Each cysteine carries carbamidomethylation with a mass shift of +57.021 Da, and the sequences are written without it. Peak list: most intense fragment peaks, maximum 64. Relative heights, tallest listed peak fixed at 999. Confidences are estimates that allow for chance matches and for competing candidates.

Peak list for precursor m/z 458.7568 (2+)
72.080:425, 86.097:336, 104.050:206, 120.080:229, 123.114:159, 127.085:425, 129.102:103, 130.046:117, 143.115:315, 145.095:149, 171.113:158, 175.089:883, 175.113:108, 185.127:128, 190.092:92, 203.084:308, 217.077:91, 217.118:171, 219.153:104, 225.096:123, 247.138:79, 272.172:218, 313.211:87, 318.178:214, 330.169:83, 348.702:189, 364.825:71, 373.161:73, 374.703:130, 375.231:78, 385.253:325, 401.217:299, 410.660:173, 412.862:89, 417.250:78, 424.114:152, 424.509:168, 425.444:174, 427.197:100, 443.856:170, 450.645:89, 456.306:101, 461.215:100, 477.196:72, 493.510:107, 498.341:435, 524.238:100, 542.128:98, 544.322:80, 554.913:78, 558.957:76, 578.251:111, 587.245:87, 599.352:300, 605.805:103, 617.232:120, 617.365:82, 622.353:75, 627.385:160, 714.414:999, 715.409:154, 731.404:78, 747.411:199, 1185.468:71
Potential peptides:
  AMSELLPR | 90%
Mods: none | Molecular formula: C39H69N11O12S | Calculated monoisotopic mass: 915.4848 Da | Cleavages seen: 5 of 7 | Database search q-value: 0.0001 | Source protein: Archaeal Lon protease (lonB, I3R2K5) | Order taken from the database: A1-M2, P7-R8
Peaks accounted for: 272.172 y2, 385.253 y3, 498.341 y4, 627.385 y5, 714.414 y6, 203.084 b2, 348.702 y6-H2O++, 175.089 a2, 330.169 SEL internal, 86.097 Imm-L/I, 104.050 Imm-M

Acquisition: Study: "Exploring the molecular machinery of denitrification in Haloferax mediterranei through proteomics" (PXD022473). The sample comes from Haloferax mediterranei ATCC 33500. The sample: strain: R-4 (ATCC 33500); material: membrane fraction (detergent micelles); genotype: wild type; treatment: anaerobic with 50 mM nitrate (denitrifying); time: 6 days anaerobic incubation; medium: 20% salt water with 0.5% yeast extract; extract: Triton X-100 solubilised membrane proteins; method: reversed-phase peptide LC, positive ESI QTOF, Auto MS/MS. Cleavage enzyme: trypsin. The spectra were recorded with CID fragmentation.